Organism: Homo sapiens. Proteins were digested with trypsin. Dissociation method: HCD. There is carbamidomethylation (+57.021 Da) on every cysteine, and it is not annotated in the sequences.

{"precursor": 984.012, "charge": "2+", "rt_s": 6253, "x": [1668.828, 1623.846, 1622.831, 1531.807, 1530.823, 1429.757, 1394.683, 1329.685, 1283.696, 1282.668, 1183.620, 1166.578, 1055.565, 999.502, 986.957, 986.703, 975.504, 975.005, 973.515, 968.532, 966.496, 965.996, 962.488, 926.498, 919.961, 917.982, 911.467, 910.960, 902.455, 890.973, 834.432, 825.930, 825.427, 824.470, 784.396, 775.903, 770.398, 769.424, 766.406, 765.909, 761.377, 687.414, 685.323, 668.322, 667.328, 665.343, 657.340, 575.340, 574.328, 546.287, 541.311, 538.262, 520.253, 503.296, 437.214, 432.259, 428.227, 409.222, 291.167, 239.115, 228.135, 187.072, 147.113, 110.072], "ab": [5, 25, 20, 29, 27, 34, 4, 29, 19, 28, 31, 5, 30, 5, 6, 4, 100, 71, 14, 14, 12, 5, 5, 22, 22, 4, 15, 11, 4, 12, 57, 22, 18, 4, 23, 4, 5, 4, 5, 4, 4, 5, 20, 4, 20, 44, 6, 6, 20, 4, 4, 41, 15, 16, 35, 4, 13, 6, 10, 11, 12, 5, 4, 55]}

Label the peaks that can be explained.
975.504: precursor-NH3^2
975.005: precursor-H2O^2
834.432: y15^2
110.072: Imm-H
538.262: b5
437.214: b4
1429.757: y13
1183.620: y11
1055.565: y10
1282.668: y12
1530.823: y14
784.396: b7
825.930: y15-NH3^2
926.498: y17^2
667.328: b6-H2O
574.328: y5
685.323: b6
825.427: y15-H2O^2
503.296: y4
520.253: b5-H2O
911.467: b17^2+i
968.532: y9
428.227: internal-AARE
890.973: y16^2
228.135: internal-VQ
239.115: internal-HT
910.960: b17^2
409.222: a4
657.340: a6
1166.578: y11-NH3
187.072: b2
687.414: y6
999.502: b9
766.406: y14^2+i
147.113: y1
824.470: y7
765.909: y14^2
432.259: y3
917.982: y17-NH3^2
902.455: b17-NH3^2

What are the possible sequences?
N[Deamidated]AIHTFVQSGSHLAAREK
ID confidence: almost certain